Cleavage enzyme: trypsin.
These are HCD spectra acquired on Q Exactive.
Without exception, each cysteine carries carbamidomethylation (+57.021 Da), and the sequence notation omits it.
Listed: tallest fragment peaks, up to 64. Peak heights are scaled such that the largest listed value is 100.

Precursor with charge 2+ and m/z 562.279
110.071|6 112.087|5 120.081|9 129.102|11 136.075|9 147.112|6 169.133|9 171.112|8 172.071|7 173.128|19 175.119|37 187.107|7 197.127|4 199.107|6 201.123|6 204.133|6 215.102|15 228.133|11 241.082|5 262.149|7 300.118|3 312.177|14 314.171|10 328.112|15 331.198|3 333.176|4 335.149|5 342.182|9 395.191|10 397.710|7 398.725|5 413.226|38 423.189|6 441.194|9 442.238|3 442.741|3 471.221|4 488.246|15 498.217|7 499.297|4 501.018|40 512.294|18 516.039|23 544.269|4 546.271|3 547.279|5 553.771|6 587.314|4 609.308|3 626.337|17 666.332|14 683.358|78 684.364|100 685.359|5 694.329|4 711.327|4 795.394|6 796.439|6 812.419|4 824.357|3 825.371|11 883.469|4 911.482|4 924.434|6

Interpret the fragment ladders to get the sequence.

Precursor m/z = 562.279, charge = 2+, neutral mass = 1122.543 Da.

Reading from the C-terminal end, the y series starts at water plus a proton (19.018):
y1 175.119: +156.101 = R
y2 312.177: +137.058 = H
y3 413.226: +101.049 = T
y4 512.294: +99.068 = V
y5 626.337: +114.043 = N
y6 683.358: +57.021 = G
y7 796.439: +113.081 = L/I
y8 883.469: +87.030 = S
Between the last y ion and the whole peptide (MH+): 240.08 = unidentified residues

b fragments, read from the N-terminus, starting with one proton (1.007):
b ion 241.082: +240.075 = unidentified residues
b ion 328.112: +87.030 = S
b ion 441.194: +113.082 = L/I
b ion 498.217: +57.023 = G
b ion 711.327: +213.110 = a gap that could be G + R, or N + V
MH+ - H2O - last b ion: 394.21 = unidentified residues

The steps fix <gap 240.075>SLGNVTHR, where a mass stands for residues that they leave open. Mass does not tell L from I, so L stands for either.

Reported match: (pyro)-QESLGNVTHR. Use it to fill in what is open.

- (pyro)-QE: calculated 240.075, observed 240.075
The whole peptide comes to 1122.542 Da, against 1122.543 measured.

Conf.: secure, 99%
Peak annotations:
immonium H 110.071
immonium R-17 112.087
int LG 171.112
int GN 172.071
int SL-28 173.128
y1 175.119
int SL 201.123
b2 241.082
a3 300.118
y2 312.177
b3 328.112
y6-18^2+ 333.176
y6^2+ 342.182
y7^2+ 398.725
y3 413.226
b4-18 423.189
b4 441.194
y8^2+ 442.238
y8^2+ isotope 442.741
b5 498.217
y4 512.294
precursor-17^2+ 553.771
y5-17 609.308
y5 626.337
y6-17 666.332
y6 683.358
b7 711.327
y7 796.439
y8 883.469